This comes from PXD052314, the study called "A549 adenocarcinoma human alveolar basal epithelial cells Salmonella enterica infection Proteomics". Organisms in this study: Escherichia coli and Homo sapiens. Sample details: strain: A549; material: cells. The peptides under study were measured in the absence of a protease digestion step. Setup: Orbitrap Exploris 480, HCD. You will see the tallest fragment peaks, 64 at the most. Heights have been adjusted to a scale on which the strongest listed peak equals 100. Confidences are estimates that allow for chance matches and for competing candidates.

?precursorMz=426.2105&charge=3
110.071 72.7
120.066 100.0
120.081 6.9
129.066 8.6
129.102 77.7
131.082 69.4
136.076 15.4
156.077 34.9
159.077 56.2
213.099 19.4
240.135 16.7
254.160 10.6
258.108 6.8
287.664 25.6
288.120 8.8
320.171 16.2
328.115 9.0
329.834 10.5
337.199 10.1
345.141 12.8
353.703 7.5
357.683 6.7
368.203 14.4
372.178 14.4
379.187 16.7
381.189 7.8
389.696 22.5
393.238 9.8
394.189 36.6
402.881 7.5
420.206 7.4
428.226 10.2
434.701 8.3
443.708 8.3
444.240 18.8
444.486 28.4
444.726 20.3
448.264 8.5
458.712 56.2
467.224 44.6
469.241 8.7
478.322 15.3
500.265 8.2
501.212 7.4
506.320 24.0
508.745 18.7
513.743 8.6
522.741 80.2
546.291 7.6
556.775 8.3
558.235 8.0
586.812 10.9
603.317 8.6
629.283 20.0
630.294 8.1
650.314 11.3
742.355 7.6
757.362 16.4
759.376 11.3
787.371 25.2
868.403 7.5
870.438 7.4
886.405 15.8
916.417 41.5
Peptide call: SAEKAYHEQLT
Est. probability: 99%
Chemical formula: C55H85N15O20
Theoretical neutral mass: 1275.6095 Da
Precursor error: +0.1 ppm
Explained intensity: 47%
Backbone bonds with an ion: 7 of 10
Measured neutral mass: 1275.610 Da
Peak annotations: y(1) (120.066) | b(9)^2 (522.741) | imm. H (110.071) | a(2) (131.082) | b(2) (159.077) | b(8)^2 (458.712) | b(8) (916.417) | b(7)^2 (394.189) | b(7) (787.371) | imm. Y (136.076) | b(6) (650.314) | a(7) (759.376) | b(3) (288.120) | b(5)-H2O (469.241) | int. KAYH (500.265) | int. YHEQ (558.235) | p-H2O^3 (420.206) | int. AYHE (501.212) | int. EQ (258.108)